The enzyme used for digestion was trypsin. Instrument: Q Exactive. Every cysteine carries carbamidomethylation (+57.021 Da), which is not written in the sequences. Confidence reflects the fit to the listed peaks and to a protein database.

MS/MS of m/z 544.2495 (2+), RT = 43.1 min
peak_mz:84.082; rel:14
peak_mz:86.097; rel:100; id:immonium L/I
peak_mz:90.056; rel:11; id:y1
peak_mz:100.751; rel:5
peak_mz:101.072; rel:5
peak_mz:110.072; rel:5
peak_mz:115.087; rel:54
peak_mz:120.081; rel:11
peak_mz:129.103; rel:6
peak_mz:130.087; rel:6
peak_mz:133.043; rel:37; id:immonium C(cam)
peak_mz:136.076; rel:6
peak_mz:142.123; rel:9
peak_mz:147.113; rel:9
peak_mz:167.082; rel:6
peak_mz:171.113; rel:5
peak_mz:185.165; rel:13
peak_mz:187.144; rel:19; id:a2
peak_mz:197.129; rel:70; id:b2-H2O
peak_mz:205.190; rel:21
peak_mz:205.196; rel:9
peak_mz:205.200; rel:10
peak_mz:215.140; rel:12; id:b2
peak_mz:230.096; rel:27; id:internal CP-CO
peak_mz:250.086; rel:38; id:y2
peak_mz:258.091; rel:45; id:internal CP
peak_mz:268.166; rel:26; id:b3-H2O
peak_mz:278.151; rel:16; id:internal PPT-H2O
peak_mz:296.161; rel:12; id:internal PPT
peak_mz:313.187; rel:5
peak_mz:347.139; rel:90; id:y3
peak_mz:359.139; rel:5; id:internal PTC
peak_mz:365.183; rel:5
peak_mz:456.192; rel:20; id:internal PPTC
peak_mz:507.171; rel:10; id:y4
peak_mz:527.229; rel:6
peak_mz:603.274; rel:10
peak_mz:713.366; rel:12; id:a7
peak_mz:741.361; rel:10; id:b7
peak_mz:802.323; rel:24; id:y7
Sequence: ITAPPTCPCA
Assignment confidence: secure, 99%
Modified residues: only the fixed ones | Precursor error: +0.6 ppm | Bond coverage: 6 of 9 | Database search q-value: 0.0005 | Cleavage: one end was not made by the enzyme | Residues the ladder does not order: I1-T2, P4-T6